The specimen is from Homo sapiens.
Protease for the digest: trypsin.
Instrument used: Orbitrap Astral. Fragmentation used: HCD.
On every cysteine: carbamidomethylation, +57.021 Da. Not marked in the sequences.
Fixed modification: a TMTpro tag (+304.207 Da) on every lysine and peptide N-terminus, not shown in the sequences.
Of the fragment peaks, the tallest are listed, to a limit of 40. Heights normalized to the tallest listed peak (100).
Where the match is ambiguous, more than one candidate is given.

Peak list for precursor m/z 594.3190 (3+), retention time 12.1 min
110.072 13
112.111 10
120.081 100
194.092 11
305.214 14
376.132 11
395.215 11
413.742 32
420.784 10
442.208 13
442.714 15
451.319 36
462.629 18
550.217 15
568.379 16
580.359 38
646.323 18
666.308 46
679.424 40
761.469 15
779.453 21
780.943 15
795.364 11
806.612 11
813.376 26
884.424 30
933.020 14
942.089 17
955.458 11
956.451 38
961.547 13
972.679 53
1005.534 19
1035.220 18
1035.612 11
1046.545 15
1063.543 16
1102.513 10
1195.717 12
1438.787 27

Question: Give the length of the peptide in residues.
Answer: 10 residues.

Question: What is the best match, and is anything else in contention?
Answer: MDDFAAFVEK (secure, 99%)

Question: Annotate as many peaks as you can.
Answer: imm F = 120.08, b(3)+ = 666.31, y(3)+ = 679.42, y(2)+ = 580.36, y(1)+ = 451.32, b(5)+ = 884.42, b(4)+ = 813.38, intact tag = 305.21, b(6)+ = 955.46, b(4)-H2O+ = 795.36, b(7)+ = 1102.51